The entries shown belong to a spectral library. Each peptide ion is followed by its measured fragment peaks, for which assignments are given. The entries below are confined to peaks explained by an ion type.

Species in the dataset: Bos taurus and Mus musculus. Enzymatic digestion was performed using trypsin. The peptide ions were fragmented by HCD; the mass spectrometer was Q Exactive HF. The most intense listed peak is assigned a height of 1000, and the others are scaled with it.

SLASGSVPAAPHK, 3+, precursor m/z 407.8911
86.097 , 350 <immonium L/I> / 110.072 , 153 <immonium H> / 129.102 , 138 <y1-18> / 130.086 , 62 <y1-17> /
131.082 , 49 <int AS-28> / 141.102 , 72 <int PA-28> / 147.113 , 113 <y1> / 159.077 , 111 <int AS> /
169.096 , 73 <int PA> / 173.128 , 1000 <a2> / 201.123 , 248 <b2> / 207.124 , 45 <int PH-28> /
214.082 , 107 <int SGS-18> / 232.093 , 76 <int SGS> / 235.119 , 259 <int PH> / 240.134 , 63 <int PAA> /
266.161 , 67 <y2-18> / 284.172 , 108 <y2> / 303.130 , 58 <int ASGS> / 310.679 , 171 <y6^2+> /
363.216 , 74 <y3-18> / 381.224 , 371 <y3> / 452.260 , 91 <y4> / 474.245 , 70 <int PAAPH> /
523.298 , 112 <y5> / 620.351 , 506 <y6>
Reliability: confident, 99%

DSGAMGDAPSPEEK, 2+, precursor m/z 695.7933
104.054 , 323 <immonium M> / 129.103 , 441 <y1-18> / 147.113 , 324 <y1> / 185.056 , 381 <b2-18> /
216.099 , 205 <int SGA> / 242.077 , 767 <b3-18> / 244.094 , 248 <int GDA> / 258.143 , 206 <y2-18> /
260.088 , 570 <b3> / 304.095 , 202 <int MGD> / 331.125 , 729 <b4> / 484.238 , 232 <y4-18> /
502.253 , 1000 <y4> / 686.333 , 909 <y6> / 757.369 , 755 <y7> / 929.418 , 630 <y9> /
1060.465 , 495 <y10>
Reliability: confident, 99%

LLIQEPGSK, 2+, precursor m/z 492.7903
70.066 , 150 <immonium P> / 84.045 , 48 <immonium E-18> / 84.081 , 115 <immonium K-17> / 86.097 , 1000 <immonium L/I> /
129.102 , 235 <y1-18> / 130.086 , 99 <y1-17> / 147.113 , 230 <y1> / 199.181 , 642 <a2> /
227.176 , 272 <b2> / 234.145 , 51 <y2> / 242.114 , 41 <int PGS> / 242.150 , 70 <int IQ> /
284.124 , 34 <int EPG> / 291.167 , 34 <y3> / 370.210 , 64 <y4-18> / 388.219 , 696 <y4> /
499.252 , 119 <y5-18> / 517.262 , 88 <y5> / 627.309 , 34 <y6-18> / 628.293 , 103 <y6-17> /
645.321 , 95 <y6> / 758.403 , 142 <y7>
Reliability: confident, 99%